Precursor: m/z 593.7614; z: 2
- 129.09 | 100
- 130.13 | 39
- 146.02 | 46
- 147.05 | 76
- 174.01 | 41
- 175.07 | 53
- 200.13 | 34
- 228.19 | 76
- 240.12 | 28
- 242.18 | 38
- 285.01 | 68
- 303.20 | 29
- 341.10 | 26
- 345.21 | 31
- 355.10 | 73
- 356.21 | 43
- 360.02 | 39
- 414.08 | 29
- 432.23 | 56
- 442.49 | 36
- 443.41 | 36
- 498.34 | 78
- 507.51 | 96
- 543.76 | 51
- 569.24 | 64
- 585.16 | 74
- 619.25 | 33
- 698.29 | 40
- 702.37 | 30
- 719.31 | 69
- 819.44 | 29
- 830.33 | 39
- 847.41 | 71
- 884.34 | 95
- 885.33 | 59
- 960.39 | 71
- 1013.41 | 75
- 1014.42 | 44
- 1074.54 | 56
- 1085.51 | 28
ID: (ac)-MEGEEHSGLR [firm, 99%]
Mods: acetylation on the N-terminus | Elemental formula: C47H75N15O19S | Bonds covered: 8 of 9 | Species: Xenopus laevis | Precursor neutral mass: 1185.508 Da
Annotated peaks:
mz,ion
146.02,a1+
174.01,b1+
175.07,y1+
285.01,b2-H2O+ or y5++
303.20,b2+
341.10,y6-H2O++ or y6-NH3++
345.21,y3+
360.02,b3+
414.08,y7++ or y4-H2O+
432.23,y4+
569.24,y5+
698.29,y6+
884.34,y8+
885.33,y8+ 13C
1013.41,y9+
1014.42,y9+ 13C

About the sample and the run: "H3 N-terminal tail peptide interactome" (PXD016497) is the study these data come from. The analysed material came from Xenopus laevis. Streptavidin beads carrying biotinylated H3.3 tail peptides incubated with interphase or mitotic egg extracts, washed, on-bead trypsin/LysC digestion, C18 StageTip desalting; RSLCnano nanoLC coupled to an Orbitrap Fusion Tribrid; Sequest HF search (Proteome Discoverer). Conditions of this sample: material: egg extract; extract: biotinylated H3.3 N-terminal tail peptide pull-down, streptavidin beads. Proteolytic enzyme: trypsin. MS2 fragmentation method: HCD. The fragment scans are low resolution (about ±0.5 m/z).